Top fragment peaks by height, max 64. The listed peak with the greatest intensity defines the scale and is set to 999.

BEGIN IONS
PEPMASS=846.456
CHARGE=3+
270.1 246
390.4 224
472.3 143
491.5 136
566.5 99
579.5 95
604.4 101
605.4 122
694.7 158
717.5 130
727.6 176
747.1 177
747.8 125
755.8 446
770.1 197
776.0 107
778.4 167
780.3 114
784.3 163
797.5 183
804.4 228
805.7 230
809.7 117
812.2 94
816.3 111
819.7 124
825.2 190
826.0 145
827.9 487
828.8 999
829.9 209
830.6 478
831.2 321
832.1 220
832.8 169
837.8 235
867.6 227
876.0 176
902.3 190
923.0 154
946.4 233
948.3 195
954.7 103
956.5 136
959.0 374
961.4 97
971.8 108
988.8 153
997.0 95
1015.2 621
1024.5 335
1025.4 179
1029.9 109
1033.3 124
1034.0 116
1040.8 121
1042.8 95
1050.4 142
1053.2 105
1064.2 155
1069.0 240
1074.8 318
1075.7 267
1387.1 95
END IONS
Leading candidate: IVTAAGVSSGIDMAIYLASIITNEK
Assignment confidence: fairly high
Other contenders: none
Modified residues: none
Matched intensity: 20%
Measured neutral mass: 2536.346 Da
Assignments: 390.4 y3, 491.5 y4, 604.4 y5, 717.5 y6, 804.4 y7, 867.6 b18^2+ or y16-18^2+, 956.5 b11, 988.8 y9, 1015.2 b21-18^2+, 1024.5 b21^2+, 1074.8 b22^2+

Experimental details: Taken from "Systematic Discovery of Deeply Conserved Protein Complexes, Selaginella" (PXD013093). Sample: Selaginella moellendorffii. Sample conditions: run type: fraction series; material: green tissue; extract: native protein extract, size exclusion chromatography; fraction: SEC fraction 40. The digesting enzyme was trypsin. Measurements were performed with Orbitrap Fusion Lumos as the instrument. Low-resolution MS/MS; allow 0.5 m/z on fragment masses.